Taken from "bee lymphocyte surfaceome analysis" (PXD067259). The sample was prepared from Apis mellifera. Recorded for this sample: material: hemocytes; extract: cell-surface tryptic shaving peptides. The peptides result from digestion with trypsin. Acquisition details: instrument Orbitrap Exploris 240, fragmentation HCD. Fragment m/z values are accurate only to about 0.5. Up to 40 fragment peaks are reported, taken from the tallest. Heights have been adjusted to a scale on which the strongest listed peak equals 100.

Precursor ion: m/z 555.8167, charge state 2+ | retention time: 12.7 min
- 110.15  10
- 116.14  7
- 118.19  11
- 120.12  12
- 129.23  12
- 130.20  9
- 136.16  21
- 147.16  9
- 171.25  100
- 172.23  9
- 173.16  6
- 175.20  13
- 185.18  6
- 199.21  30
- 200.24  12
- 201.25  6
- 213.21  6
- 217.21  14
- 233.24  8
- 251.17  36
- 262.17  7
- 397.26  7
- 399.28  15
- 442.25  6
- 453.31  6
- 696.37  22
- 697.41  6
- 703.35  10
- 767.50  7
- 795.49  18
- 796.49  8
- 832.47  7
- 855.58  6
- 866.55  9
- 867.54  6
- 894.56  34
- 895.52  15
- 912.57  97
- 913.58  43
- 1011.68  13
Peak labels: 118.19 -> y1; 217.21 -> y2; 855.58 -> y8; 912.57 -> y9; 1011.68 -> y10; 199.21 -> b2; 894.56 -> b9; 399.28 -> y4-H2O; 171.25 -> a2; 866.55 -> a9; 913.58 -> y9 iso1
Leading candidate: VVGGQRPAEVV (0.99)
Elemental formula: C48H83N15O15; Backbone bonds with an ion: 5 of 10; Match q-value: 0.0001; Source protein: Small ribosomal subunit protein uS5 (409326, A0A7M7R3A6); Organism: Apis mellifera